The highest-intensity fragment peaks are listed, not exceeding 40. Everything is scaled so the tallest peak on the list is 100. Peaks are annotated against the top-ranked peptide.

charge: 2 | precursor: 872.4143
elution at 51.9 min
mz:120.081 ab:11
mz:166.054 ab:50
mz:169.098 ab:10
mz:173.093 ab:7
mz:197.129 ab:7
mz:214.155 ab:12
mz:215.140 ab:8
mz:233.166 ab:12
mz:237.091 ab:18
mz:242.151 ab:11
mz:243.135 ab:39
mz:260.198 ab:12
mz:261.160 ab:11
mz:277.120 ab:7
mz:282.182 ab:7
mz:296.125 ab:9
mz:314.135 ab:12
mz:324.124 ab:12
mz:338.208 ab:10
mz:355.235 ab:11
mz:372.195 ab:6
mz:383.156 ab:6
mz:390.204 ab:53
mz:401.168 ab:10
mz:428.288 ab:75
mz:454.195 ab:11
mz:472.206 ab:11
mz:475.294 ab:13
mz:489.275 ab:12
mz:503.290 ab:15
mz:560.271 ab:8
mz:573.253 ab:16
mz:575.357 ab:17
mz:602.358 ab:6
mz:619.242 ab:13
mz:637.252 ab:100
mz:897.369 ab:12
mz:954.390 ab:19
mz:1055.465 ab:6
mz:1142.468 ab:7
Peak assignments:
120.081	F immonium
166.054	y1
173.093	y2-CH4SO
215.140	a2
233.166	int FI-CO
237.091	y2
243.135	b2
261.160	int FI
277.120	int EF
296.125	int PSE-H2O
314.135	int PSE
324.124	y3
372.195	b3-H2O
390.204	b3
401.168	int PSES
472.206	int PSESA
475.294	a4
489.275	int EFIV
503.290	b4
573.253	y6-CH4SO
602.358	b5
619.242	y6-H2O
637.252	y6
897.369	y8
954.390	y9
1142.468	y11
Top hit: LEFIVSTGPYPSESAM[Oxidation] - 99%
Modified residues: oxidation on M16; Monoisotopic mass: 1742.8073 Da; Error: +3.9 ppm; Share of listed intensity explained: 71%; Bond coverage: 10 of 15; Species: Homo sapiens; Precursor neutral mass: 1742.814 Da

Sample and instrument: Organism(s): Homo sapiens. Acquired with HCD fragmentation.